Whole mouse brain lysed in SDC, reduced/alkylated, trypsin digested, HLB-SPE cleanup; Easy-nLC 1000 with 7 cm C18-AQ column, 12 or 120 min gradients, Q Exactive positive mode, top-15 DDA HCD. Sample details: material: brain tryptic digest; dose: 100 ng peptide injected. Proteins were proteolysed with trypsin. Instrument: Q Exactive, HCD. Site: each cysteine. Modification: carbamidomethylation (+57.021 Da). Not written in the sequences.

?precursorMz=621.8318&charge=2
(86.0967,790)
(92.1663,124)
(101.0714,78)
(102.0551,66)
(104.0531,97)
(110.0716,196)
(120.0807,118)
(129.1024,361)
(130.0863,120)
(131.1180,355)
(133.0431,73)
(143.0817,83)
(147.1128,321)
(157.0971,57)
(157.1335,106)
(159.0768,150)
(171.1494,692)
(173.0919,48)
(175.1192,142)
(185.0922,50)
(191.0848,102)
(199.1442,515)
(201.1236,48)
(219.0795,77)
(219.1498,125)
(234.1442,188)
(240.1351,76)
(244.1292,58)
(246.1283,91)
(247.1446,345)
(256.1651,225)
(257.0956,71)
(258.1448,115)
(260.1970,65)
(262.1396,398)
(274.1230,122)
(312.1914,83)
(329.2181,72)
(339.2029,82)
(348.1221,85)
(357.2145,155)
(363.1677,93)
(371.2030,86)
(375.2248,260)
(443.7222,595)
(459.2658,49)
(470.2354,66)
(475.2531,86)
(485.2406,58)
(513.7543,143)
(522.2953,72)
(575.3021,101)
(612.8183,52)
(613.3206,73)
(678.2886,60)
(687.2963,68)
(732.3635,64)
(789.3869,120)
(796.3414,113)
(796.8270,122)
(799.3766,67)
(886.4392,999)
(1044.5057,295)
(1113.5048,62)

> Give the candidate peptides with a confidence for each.
1. VVGTPGGSEVGQR: confident

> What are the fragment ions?
101.0714 is imm. Q, 102.0551 is imm. E, 171.1494 is a(2), 175.1192 is y(1), 199.1442 is b(2), 240.1351 is internal VGT-H2O, 256.1651 is b(3), 258.1448 is internal VGT, 329.2181 is a(4), 339.2029 is b(4)-H2O, 357.2145 is b(4), 443.7222 is y(9)++, 459.2658 is y(4), 485.2406 is y(10)-H2O++, 513.7543 is y(11)-H2O++, 612.8183 is precursor-H2O++, 613.3206 is precursor-H2O++ isotope, 732.3635 is y(7), 789.3869 is y(8), 886.4392 is y(9), 1044.5057 is y(11)

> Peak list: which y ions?
y1, y4, y7, y8, y9 and y11.

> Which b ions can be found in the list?
b2, b3 and b4.

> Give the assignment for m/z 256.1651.
Peak at m/z 256.1651, assigned b(3): the first 3 residues (VVG), charge 1+.